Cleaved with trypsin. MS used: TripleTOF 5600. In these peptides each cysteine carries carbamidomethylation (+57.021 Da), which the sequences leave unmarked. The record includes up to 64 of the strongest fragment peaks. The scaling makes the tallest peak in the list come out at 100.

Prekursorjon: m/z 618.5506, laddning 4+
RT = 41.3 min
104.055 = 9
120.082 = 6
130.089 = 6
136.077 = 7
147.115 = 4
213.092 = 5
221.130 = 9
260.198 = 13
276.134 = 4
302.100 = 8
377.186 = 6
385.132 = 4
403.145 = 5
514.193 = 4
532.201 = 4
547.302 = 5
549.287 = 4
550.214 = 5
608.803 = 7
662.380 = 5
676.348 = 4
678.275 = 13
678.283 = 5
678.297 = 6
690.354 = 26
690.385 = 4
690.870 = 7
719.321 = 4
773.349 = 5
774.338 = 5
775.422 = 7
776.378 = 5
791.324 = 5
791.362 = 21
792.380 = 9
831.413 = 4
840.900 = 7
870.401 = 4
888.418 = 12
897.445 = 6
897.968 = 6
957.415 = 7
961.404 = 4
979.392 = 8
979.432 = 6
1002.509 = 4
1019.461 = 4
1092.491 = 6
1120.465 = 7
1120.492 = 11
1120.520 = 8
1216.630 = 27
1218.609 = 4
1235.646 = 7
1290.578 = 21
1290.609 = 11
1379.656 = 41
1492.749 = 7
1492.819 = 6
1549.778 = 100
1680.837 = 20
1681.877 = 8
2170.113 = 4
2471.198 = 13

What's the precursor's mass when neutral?
2470.173 Da. Working: subtract the proton mass 1.00728 from the m/z, then multiply by 4.

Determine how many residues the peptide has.
It contains 22 residues.

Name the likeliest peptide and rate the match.
- DGETFQLMGLYGREPDLSSDIK	high

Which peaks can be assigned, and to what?
104.055,imm M
120.082,imm F
130.089,y(1)-NH3
136.077,imm Y
147.115,y(1)
260.198,y(2)
276.134,int(FQ)
302.100,b(3)
377.186,int(TFQ)
385.132,b(4)-H2O
403.145,b(4)
532.201,b(5)-H2O
549.287,y(5)
550.214,b(5)
608.803,y(11)^2
662.380,y(6)
678.275,b(6)
690.354,y(12)^2
773.349,b(7)-H2O
774.338,b(7)-NH3
791.362,b(7)
897.445,y(16)^2
961.404,b(9)-H2O
979.432,b(9)
1092.491,b(10)
1216.630,y(11)
1379.656,y(12)
1492.749,y(13)
1549.778,y(14)
1680.837,y(15)
2170.113,y(19)
2471.198,prec

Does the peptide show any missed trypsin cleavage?
Missed cleavages: 1; C-terminal to R13.

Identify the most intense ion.
The ion at m/z 1549.778 is y(14), corresponding to the last 14 residues (GLYGREPDLSSDIK), charge 1+.

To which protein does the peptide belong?
Major urinary protein 11 (Mup11, P04938), residues 129 to 150 (not unique: other genes encoding it, 16).

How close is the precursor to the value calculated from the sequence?
Computed m/z 618.5494, giving +1.9 ppm error.